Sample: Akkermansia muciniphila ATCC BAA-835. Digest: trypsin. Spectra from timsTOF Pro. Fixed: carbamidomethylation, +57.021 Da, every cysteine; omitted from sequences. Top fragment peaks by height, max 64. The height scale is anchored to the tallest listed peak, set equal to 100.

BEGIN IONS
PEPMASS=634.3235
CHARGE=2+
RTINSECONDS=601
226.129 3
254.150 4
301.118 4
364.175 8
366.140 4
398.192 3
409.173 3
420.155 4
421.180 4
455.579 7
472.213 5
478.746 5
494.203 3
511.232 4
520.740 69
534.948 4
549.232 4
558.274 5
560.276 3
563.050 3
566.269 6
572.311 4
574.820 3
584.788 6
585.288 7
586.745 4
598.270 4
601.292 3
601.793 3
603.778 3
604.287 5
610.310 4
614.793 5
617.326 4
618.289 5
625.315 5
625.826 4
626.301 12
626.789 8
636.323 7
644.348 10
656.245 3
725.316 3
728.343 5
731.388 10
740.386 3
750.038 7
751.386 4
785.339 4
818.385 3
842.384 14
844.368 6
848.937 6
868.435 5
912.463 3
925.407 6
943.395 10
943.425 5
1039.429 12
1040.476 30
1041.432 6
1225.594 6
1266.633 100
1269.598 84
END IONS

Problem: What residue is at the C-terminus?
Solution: R = arginine.

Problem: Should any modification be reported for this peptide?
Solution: No, none.

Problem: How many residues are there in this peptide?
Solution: Peptide length = 11 residues.

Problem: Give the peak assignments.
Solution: y8^2 (472.213); y9^2 (520.740); y10^2 (584.788); y10^2+i (585.288); prec-H2O^2 (625.315); y5 (728.343); y7 (842.384); y8-H2O (925.407); y8 (943.425); y9 (1040.476)

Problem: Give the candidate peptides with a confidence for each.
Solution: VKPTGGYFENR, probability 99%

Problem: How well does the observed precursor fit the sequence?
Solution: The error is -2.6 ppm, given a calculated m/z of 634.3251.

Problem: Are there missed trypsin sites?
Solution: No missed sites.

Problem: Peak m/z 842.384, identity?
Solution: m/z 842.384 is labelled y7, which refers to the last 7 residues (GGYFENR), charge 1+.